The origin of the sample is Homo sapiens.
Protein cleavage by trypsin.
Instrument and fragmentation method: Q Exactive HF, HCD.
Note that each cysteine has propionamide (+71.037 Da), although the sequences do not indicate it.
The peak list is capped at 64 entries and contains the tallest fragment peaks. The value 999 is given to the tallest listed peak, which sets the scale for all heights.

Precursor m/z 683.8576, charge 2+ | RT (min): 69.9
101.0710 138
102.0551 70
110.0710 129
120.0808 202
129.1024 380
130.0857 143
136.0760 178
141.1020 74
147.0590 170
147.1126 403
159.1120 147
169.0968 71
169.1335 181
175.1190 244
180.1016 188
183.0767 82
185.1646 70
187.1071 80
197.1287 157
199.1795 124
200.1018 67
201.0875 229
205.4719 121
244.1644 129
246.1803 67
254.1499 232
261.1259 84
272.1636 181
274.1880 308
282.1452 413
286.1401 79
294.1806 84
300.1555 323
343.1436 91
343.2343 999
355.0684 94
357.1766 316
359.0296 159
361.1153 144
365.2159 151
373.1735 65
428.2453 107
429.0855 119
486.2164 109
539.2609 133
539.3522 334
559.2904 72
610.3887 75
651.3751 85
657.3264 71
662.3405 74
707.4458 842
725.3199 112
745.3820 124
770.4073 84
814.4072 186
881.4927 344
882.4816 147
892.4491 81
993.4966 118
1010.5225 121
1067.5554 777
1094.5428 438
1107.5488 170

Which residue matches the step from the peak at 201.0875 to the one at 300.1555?
The residue matching the gap of 99.0680 is valine (V), residue mass 99.0684.

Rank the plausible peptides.
[Acetyl]-ASVGECPAPVPVK, very high, 99%

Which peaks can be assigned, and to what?
immonium E = 102.0551 | y1-18 = 129.1024 | y1-17 = 130.0857 | int. PA-28 = 141.1020 | y1 = 147.1126 | int. SV-28 = 159.1120 | int. PA = 169.0968 | int. PV-28 = 169.1335 | b2-18 = 183.0767 | int. SV = 187.1071 | int. PV = 197.1287 | b2 = 201.0875 | y2 = 246.1803 | a3 = 272.1636 | b3-18 = 282.1452 | int. VGE = 286.1401 | int. PVP = 294.1806 | b3 = 300.1555 | int. CPA = 343.1436 | y3 = 343.2343 | b4 = 357.1766 | int. GEC = 361.1153 | int. PAPV = 365.2159 | int. SVGE = 373.1735 | b5 = 486.2164 | y5 = 539.3522 | y6 = 610.3887 | y7 = 707.4458 | y8 = 881.4927 | y9-17 = 993.4966 | y9 = 1010.5225 | y10 = 1067.5554

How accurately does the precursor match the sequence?
The m/z should be 683.8554 in theory, so the error is +3.2 ppm.

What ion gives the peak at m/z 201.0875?
It is b2 at m/z 201.0875: the first 2 residues (AS), charge 1+.